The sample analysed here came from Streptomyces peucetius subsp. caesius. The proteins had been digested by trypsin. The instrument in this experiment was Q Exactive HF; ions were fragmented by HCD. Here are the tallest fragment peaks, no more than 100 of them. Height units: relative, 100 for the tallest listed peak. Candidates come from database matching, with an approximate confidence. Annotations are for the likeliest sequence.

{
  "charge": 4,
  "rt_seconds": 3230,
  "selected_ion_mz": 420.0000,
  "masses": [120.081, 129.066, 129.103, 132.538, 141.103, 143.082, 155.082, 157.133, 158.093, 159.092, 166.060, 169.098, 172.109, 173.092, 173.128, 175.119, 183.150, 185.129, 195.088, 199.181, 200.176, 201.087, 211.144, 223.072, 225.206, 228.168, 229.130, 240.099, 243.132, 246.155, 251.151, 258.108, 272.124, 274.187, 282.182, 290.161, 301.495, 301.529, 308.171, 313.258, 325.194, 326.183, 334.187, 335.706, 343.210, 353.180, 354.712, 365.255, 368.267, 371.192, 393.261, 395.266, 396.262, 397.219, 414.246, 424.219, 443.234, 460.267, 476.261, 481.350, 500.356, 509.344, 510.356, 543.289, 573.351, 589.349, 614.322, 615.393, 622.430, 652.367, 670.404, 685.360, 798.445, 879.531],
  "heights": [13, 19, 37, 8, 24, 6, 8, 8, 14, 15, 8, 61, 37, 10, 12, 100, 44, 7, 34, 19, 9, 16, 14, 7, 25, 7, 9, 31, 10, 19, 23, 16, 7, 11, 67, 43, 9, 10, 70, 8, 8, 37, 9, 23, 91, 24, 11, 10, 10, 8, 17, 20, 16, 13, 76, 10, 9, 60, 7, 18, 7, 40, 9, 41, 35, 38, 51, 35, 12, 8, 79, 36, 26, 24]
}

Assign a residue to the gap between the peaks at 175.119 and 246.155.
The separation is 71.036, consistent with alanine (A) at residue mass 71.037.

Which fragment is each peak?
y_1 (175.119), y_2 (246.155), y_3 (343.210), y_3^2 (172.109), y_4 (414.246), y_5 (543.289), y_6 (614.322), y_7 (685.360), y_8 (798.445), b_2 (228.168), b_4 (396.262), b_5 (509.344), b_6 (622.430), b_8 (879.531), y_1-NH3 (158.093), y_2-NH3 (229.130), y_3-NH3 (326.183), y_4-NH3 (397.219), b_2-NH3 (211.144), a_2 (200.176), a_4 (368.267), a_5 (481.350), int. AAE (272.124), int. PAL (282.182), int. IEQ-H2O (353.180), int. IEQ (371.192), int. PALI (395.266), int. PALIEQ (652.367)

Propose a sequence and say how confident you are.
KVPALIEQLAAEAPAR
Estimated confidence: 0.99

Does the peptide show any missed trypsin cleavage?
Yes, 1; the enzyme did not cut after K1.